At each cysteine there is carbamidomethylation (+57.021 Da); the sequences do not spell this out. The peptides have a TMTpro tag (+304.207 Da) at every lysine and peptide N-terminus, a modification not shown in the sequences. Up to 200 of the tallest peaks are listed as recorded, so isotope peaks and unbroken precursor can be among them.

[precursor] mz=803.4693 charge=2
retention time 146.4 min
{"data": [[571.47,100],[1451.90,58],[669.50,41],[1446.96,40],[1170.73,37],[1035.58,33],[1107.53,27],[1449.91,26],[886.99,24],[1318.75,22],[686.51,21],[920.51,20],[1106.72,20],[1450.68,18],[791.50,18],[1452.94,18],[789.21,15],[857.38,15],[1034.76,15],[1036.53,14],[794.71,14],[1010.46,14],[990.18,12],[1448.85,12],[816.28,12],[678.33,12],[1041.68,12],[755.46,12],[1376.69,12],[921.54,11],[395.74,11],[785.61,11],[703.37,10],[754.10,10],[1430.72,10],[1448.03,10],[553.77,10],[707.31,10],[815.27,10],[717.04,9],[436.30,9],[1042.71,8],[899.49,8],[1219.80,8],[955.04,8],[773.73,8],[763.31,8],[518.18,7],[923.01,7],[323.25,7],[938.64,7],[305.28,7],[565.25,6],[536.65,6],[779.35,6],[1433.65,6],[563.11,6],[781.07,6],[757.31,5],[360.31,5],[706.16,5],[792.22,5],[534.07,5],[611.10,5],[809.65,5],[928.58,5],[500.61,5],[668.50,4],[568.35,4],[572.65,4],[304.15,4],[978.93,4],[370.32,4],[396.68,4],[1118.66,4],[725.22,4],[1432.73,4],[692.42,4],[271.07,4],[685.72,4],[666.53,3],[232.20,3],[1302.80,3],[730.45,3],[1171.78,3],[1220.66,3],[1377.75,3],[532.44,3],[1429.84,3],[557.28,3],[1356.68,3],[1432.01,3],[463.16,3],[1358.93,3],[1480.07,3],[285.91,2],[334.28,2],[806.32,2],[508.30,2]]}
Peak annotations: 571.47 y5; 669.50 y6-NH3; 1170.73 y10; 1035.58 b6; 1318.75 b9; 686.51 y6; 920.51 b5; 1106.72 b7; 791.50 b4; 1036.53 b6 isotope; 794.71 precursor-H2O 2+; 678.33 b3; 1041.68 y9; 921.54 b5 isotope; 436.30 b1; 1042.71 y9 isotope; 1219.80 b8; 565.25 b2; 928.58 y8; 668.50 y6-H2O; 572.65 y5 isotope; 370.32 y3-NH3; 1171.78 y10 isotope; 1220.66 b8 isotope
Rank 1: MELLEDALVLR
Reliability: 99%
Other possibilities: none in contention
Modifications: only the fixed ones
Molecular formula: C65[13C]7H125N15[15N]2O21S
Calculated mass: 1604.9132 Da
Precursor error: +6.7 ppm
Intensity explained: 40%
Bond coverage: 9 of 10
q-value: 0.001
Source protein: Synaptosomal-associated protein 47 (SNAP47, Q5SQN1)
Residues the ladder does not order: L10-R11

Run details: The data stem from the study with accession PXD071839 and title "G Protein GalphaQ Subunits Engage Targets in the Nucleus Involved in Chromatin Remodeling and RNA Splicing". Origin (species): Homo sapiens. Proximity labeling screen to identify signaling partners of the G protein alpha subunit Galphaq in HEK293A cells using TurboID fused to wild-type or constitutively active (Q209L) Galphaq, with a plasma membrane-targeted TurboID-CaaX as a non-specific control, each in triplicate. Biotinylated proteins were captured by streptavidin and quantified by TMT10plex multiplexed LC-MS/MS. Sample details: strain: HEK293A; material: cells; extract: streptavidin pulldown of biotinylated proteins; multiplexed conditions: Galphaq(Q209L)-TurboID, Galphaq(wild type)-TurboID, TurboID-CaaX control. Digestion was done with trypsin. Acquisition details: instrument Orbitrap Fusion, fragmentation CID. Fragments were measured at unit resolution, so match them within 0.5 m/z.